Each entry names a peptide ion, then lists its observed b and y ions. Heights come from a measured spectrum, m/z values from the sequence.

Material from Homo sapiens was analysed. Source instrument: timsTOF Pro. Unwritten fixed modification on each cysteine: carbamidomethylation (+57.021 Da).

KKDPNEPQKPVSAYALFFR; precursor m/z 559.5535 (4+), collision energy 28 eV
322.187		36 "y2"
372.224		19 "b3"
408.724		46 "y6(2+)"
444.242		62 "y7(2+)"
469.241		35 "b8(2+)"
469.256		100 "y3"
469.277		27 "b4"
487.758		41 "y8(2+)"
582.340		85 "y4"
583.320		82 "b5"
631.349		42 "b11(2+)"
649.866		29 "y11(2+)"
653.377		62 "y5"
674.865		37 "b12(2+)"
710.383		31 "b13(2+)"
712.362		8 "b6"
762.422		37 "y13(2+)"
791.915		26 "b14(2+)"
816.440		30 "y6"
827.433		35 "b15(2+)"
887.477		39 "y7"
937.474		17 "b8"
1065.569		10 "b9"

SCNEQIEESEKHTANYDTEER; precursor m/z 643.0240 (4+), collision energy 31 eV
248.070		40 "b2"
304.162		64 "y2"
433.204		50 "y3"
491.155		74 "b4"
534.252		45 "y4"
619.214		37 "b5"
649.279		58 "y5"
682.315		18 "y11(2+)"
732.298		31 "b6"
790.353		59 "y13(2+)"
812.342		60 "y6"
822.352		35 "b14(2+)"
854.874		57 "y14(2+)"
879.373		25 "b15(2+)"
919.395		16 "y15(2+)"
975.937		100 "y16(2+)"
1098.470		8 "y9"

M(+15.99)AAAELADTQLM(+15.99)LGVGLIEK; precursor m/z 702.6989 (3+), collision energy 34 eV
361.154		71 "b4"
488.281		41 "y9(2+)"
502.324		100 "y4"
674.318		50 "b7"
715.435		40 "y7"
828.519		28 "y8"
890.392		53 "b9"

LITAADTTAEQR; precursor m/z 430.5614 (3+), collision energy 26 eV
303.178		69 "y2"
432.220		66 "y3"
503.257		60 "y4"
604.305		100 "y5"
705.353		63 "y6"
820.380		40 "y7"
891.417		31 "y8"
962.454		17 "y9"

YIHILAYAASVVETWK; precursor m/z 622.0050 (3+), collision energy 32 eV
333.192		68 "y2"
434.240		100 "y3"
527.298		81 "b4"
563.282		53 "y4"
640.382		56 "b5"
651.366		54 "b12(2+)"
662.351		38 "y5"
711.419		18 "b6"
761.419		60 "y6"
848.451		61 "y7"
874.482		35 "b7"
919.488		54 "y8"

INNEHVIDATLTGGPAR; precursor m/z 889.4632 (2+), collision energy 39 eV
457.252		88 "y5"
558.299		33 "y6"
608.279		52 "b5"
707.347		100 "b6"
772.431		79 "y8"
843.468		59 "y9"
935.458		50 "b8"
958.495		91 "y10"
1071.579		23 "y11"
1170.648		45 "y12"

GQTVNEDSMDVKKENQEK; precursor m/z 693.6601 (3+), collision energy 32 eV
287.135		81 "b3"
386.203		7 "b4"
404.214		35 "y3"
518.257		70 "y4"
647.299		24 "y5"
652.793		72 "b12(2+)"
668.332		64 "y11(2+)"
725.846		75 "y12(2+)"
775.394		48 "y6"
790.367		100 "y13(2+)"
847.388		33 "y14(2+)"
896.923		49 "y15(2+)"
902.413		68 "b16(2+)"
903.489		8 "y7"
947.447		20 "y16(2+)"
1002.558		47 "y8"

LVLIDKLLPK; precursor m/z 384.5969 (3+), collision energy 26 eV
244.166		81 "y2"
357.250		67 "y3"
413.773		100 "y7(2+)"
470.334		37 "y4"
598.429		74 "y5"
826.540		52 "y7"

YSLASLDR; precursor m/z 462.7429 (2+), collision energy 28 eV
251.103		25 "b2"
490.262		36 "y4"
561.299		100 "y5"
674.383		62 "y6"
750.367		30 "b7"
761.415		55 "y7"

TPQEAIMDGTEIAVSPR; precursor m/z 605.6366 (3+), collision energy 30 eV
359.204		24 "y3"
456.209		31 "b4"
458.272		77 "y4"
527.246		73 "b5"
529.309		100 "y5"
640.330		68 "b6"
642.393		67 "y6"
744.872		58 "y14(2+)"
771.371		42 "b7"
771.436		34 "y7"
808.901		26 "y15(2+)"
872.484		22 "y8"
886.398		42 "b8"
929.505		5 "y9"
943.419		6 "b9"
1044.467		69 "b10"
1044.532		16 "y10"
1173.509		95 "b11"

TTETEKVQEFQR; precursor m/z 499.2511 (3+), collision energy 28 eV
433.193		65 "b4"
450.246		34 "y3"
467.759		100 "y7(2+)"
579.289		86 "y4"
582.804		17 "y9(2+)"
647.325		76 "y10(2+)"
690.330		58 "b6"
697.849		94 "y11(2+)"
707.347		66 "y5"
806.416		48 "y6"
934.510		50 "y7"

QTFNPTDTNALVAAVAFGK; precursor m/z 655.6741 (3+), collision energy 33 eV
351.203		100 "y3"
422.240		71 "y4"
491.225		68 "b4"
521.308		66 "y5"
592.345		69 "y6"
663.382		54 "y7"
762.451		48 "y8"
875.535		53 "y9"
905.400		39 "b8"
1019.443		22 "b9"
1060.615		43 "y11"
1090.480		69 "b10"
1203.564		8 "b11"